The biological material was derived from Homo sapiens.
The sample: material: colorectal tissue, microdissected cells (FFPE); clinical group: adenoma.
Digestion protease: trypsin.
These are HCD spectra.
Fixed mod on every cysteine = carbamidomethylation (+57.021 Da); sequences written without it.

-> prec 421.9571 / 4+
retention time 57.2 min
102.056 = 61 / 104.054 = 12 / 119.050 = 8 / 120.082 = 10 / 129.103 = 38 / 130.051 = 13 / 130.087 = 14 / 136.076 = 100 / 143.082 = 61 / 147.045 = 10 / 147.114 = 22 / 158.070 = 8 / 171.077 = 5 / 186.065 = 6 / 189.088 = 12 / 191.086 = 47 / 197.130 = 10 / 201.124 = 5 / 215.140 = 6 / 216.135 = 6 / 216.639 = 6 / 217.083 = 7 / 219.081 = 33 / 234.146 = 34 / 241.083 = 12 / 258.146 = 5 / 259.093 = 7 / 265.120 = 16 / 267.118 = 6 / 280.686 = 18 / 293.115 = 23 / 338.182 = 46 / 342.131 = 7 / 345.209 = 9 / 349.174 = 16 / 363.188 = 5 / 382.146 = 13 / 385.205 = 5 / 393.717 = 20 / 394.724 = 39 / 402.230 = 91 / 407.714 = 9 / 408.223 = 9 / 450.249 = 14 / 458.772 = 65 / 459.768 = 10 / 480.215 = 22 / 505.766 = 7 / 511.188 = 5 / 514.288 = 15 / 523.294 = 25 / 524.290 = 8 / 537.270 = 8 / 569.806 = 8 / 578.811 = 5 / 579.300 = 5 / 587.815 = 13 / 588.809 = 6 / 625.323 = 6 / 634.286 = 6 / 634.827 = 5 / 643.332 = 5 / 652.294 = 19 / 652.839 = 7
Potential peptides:
- SMYEEEINETRRK, firm, 99%
Modifications: none; Elemental formula: C69H113N21O26S; Theoretical neutral mass: 1683.7886 Da; Precursor mass error: +6.3 ppm; Bond coverage: 9 of 12; Organism: Homo sapiens; Observed mass: 1683.799 Da; Residues whose order the peaks leave open: S1-M2, T10-R12
Peaks accounted for:
102.056 = 61 (immonium E) / 104.054 = 12 (immonium M) / 119.050 = 8 (n/a) / 120.082 = 10 (n/a) / 129.103 = 38 (y1-H2O+) / 130.051 = 13 (n/a) / 130.087 = 14 (y1-NH3+) / 136.076 = 100 (immonium Y) / 143.082 = 61 (n/a) / 147.045 = 10 (n/a) / 147.114 = 22 (y1+) / 158.070 = 8 (n/a) / 171.077 = 5 (n/a) / 186.065 = 6 (n/a) / 189.088 = 12 (n/a) / 191.086 = 47 (a2+) / 197.130 = 10 (n/a) / 201.124 = 5 (n/a) / 215.140 = 6 (n/a) / 216.135 = 6 (n/a) / 216.639 = 6 (n/a) / 217.083 = 7 (n/a) / 219.081 = 33 (b2+) / 234.146 = 34 (n/a) / 241.083 = 12 (internal EE-H2O) / 258.146 = 5 (n/a) / 259.093 = 7 (internal EE) / 265.120 = 16 (internal YE-CO) / 267.118 = 6 (n/a) / 280.686 = 18 (y4++) / 293.115 = 23 (internal YE) / 338.182 = 46 (n/a) / 342.131 = 7 (n/a) / 345.209 = 9 (y5++) / 349.174 = 16 (n/a) / 363.188 = 5 (n/a) / 382.146 = 13 (b3+) / 385.205 = 5 (n/a) / 393.717 = 20 (y6-NH3++) / 394.724 = 39 (n/a) / 402.230 = 91 (y6++) / 407.714 = 9 (n/a) / 408.223 = 9 (n/a) / 450.249 = 14 (n/a) / 458.772 = 65 (y7++) / 459.768 = 10 (n/a) / 480.215 = 22 (n/a) / 505.766 = 7 (n/a) / 511.188 = 5 (b4+) / 514.288 = 15 (y8-H2O++) / 523.294 = 25 (y8++) / 524.290 = 8 (n/a) / 537.270 = 8 (n/a) / 569.806 = 8 (n/a) / 578.811 = 5 (y9-H2O++) / 579.300 = 5 (y9-NH3++) / 587.815 = 13 (y9++) / 588.809 = 6 (n/a) / 625.323 = 6 (n/a) / 634.286 = 6 (n/a) / 634.827 = 5 (n/a) / 643.332 = 5 (y10-H2O++) / 652.294 = 19 (n/a) / 652.839 = 7 (n/a)